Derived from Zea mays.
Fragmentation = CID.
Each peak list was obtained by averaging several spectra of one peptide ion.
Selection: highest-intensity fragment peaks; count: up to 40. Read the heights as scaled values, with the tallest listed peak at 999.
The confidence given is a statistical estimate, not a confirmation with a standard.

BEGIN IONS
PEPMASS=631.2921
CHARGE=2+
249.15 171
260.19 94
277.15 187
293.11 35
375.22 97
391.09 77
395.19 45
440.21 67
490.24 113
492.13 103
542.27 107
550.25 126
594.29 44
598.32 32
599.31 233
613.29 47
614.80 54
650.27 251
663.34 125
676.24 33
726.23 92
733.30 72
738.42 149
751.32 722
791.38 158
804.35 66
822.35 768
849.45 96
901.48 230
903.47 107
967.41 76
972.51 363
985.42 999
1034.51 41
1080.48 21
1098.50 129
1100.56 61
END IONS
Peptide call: YLYATC[+57.0215]N[+0.9840]DLK
How sure: very strong, 99%
Competing matches: none
Modified residues: carbamidomethylation on C6 and deamidation on N7; Chemical formula: C56H84N12O19S; Calculated mass: 1260.5696 Da; Matched intensity: 66%; Cleavages seen: 8 of 9; Residues whose order the peaks leave open: L9-K10
Peak identities:
y8	985.42
y7	822.35
y6	751.32
y5	650.27
b2	277.15
a2	249.15
y9	1098.50
y4	490.24
internal TC[+57.0215]N[+0.9840]D	492.13
y3	375.22
y2	260.19
internal C[+57.0215]N[+0.9840]D	391.09
y8-H2O	967.41
y6-H2O	733.30
b3	440.21
y7-H2O	804.35
b5-H2O	594.29
y9-H2O	1080.48